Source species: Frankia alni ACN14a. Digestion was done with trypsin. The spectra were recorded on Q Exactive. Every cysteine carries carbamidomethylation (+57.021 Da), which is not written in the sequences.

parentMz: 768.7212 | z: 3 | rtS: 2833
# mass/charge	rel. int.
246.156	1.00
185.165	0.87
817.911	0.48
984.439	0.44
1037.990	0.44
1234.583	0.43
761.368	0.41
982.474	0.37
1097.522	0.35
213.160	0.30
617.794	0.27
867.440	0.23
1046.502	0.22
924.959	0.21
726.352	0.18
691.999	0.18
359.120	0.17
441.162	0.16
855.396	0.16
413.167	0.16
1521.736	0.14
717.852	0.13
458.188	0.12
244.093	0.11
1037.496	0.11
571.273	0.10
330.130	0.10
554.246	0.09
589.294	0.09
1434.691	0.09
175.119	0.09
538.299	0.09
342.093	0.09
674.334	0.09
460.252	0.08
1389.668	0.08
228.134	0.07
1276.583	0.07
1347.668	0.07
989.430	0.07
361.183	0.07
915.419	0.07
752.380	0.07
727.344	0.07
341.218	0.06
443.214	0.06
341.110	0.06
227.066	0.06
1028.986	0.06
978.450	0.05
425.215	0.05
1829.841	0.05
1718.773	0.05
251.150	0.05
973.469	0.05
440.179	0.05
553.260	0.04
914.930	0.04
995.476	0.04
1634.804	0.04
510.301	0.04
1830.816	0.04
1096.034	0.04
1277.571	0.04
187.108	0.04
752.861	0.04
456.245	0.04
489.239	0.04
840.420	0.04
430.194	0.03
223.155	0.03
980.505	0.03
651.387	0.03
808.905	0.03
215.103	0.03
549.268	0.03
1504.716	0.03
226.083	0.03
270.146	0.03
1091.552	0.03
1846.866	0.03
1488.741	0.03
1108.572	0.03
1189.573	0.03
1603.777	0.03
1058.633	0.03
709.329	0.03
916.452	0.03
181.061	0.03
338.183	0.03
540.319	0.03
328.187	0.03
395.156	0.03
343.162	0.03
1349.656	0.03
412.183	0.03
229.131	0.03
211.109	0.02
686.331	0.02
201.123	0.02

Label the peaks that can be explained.
m/z 175.119: y1 +R
m/z 246.156: y2 +A
m/z 361.183: y3 +D
m/z 460.252: y4 +V
m/z 589.294: y5 +E
m/z 726.352: y6 +H
m/z 855.396: y7 +E
m/z 984.439: y8 +E
m/z 1097.522: y9 +I
m/z 549.268: y9^2
m/z 1234.583: y10 +H
m/z 617.794: y10^2
m/z 1347.668: y11 +I
m/z 674.334: y11^2
m/z 1434.691: y12 +S
m/z 717.852: y12^2
m/z 1521.736: y13 +S
m/z 761.368: y13^2
m/z 1634.804: y14 +L
m/z 817.911: y14^2
m/z 867.440: y15^2 +V
m/z 924.959: y16^2 +D
m/z 982.474: y17^2 +D
m/z 1046.502: y18^2 +Q
m/z 1096.034: y19^2 +V
m/z 213.160: b2 +LV
m/z 341.218: b3 +Q
m/z 456.245: b4 +D
m/z 571.273: b5 +D
m/z 229.131: y2-NH3
m/z 709.329: y6-NH3
m/z 1504.716: y13-NH3
m/z 752.861: y13-NH3^2
m/z 808.905: y14-H2O^2
m/z 916.452: y16-NH3^2
m/z 973.469: y17-H2O^2
m/z 1037.496: y18-H2O^2
m/z 1037.990: y18-NH3^2
m/z 553.260: b5-H2O
m/z 554.246: b5-NH3
m/z 185.165: a2
m/z 187.108: int DV-CO
m/z 201.123: int LS
m/z 215.103: int DV
m/z 223.155: int IH-CO
m/z 228.134: int VQ
m/z 244.093: int QD
m/z 251.150: int IH
m/z 328.187: int DVL
m/z 330.130: int DDV
m/z 338.183: int SIH
m/z 343.162: int VQD
m/z 359.120: int QDD
m/z 425.215: int SSIH
m/z 443.214: int DDVL
m/z 458.188: int VQDD

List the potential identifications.
- LVQDDVLSSIHIEEHEVDAR: 0.99

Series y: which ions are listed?
y1, y2, y3, y4, y5, y6, y7, y8, y9, y10, y11, y12, y13, y14, y15, y16, y17, y18 and y19.

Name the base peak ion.
The ion y2 gives the peak at m/z 246.156; it corresponds to the last 2 residues (AR), charge 1+.

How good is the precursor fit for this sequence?
Referenced to the computed m/z of 768.7204, the error is +1.0 ppm.

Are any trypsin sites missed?
No, none.